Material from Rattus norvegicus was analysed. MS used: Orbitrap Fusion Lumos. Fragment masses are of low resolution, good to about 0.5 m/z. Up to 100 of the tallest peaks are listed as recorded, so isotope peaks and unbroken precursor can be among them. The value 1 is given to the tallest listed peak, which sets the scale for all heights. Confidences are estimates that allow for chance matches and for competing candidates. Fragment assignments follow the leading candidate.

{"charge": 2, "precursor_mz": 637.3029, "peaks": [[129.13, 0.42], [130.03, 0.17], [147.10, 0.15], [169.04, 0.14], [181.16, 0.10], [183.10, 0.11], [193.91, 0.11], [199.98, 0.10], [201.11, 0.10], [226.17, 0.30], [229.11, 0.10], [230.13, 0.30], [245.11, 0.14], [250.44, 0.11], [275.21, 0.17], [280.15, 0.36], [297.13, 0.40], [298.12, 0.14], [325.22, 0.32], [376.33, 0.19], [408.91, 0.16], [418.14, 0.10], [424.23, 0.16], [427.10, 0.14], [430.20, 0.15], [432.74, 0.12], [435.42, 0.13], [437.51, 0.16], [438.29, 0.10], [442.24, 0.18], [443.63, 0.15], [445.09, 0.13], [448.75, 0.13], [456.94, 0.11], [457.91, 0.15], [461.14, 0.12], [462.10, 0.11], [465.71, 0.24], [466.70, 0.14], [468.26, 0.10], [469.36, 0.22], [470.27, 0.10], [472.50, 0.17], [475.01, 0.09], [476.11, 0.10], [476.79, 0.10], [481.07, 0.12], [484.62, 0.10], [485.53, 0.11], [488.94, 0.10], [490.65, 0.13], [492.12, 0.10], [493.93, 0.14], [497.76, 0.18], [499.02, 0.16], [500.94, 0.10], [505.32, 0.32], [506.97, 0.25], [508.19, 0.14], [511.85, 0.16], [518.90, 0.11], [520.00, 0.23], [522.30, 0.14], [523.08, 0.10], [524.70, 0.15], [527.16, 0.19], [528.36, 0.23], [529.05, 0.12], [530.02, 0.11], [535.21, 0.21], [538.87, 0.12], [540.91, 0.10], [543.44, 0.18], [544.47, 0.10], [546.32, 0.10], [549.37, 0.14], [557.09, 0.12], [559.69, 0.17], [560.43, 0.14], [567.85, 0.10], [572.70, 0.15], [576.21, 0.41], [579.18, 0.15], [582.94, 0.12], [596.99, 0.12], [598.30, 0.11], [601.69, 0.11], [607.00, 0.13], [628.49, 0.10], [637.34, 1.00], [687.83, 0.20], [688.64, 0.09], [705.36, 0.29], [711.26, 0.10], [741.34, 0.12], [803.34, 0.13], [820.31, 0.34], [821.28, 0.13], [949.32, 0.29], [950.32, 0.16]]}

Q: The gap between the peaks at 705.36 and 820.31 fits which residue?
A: gap=114.95; residue=aspartate (D); residue mass=115.03

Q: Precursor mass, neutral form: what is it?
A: The neutral mass is 1272.591 Da, from (m/z − 1.00728) × 2.

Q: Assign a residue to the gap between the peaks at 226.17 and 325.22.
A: A gap of 99.05 fits valine (V), residue mass 99.07.

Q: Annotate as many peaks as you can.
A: y1 +K at 147.10; y2 +K at 275.21; y3 +T at 376.33; y4 +E at 505.32; y5 +A at 576.21; y6 +E at 705.36; y7 +D at 820.31; y8 +E at 949.32; b2 +(-nh3)-QN at 226.17; b3 +V at 325.22; a3 at 297.13; prec-H2O²⁺ at 628.49; y7 isotope at 821.28; y8 isotope at 950.32

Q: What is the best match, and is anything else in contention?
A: (-nh3)-QNVEDEAETKK, confident

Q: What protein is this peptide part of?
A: Paralemmin-1 (Palm, Q920Q0), residues 305 to 315.

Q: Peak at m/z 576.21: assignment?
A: mz=576.21; ion=y5; description=the last 5 residues (AETKK), charge 1+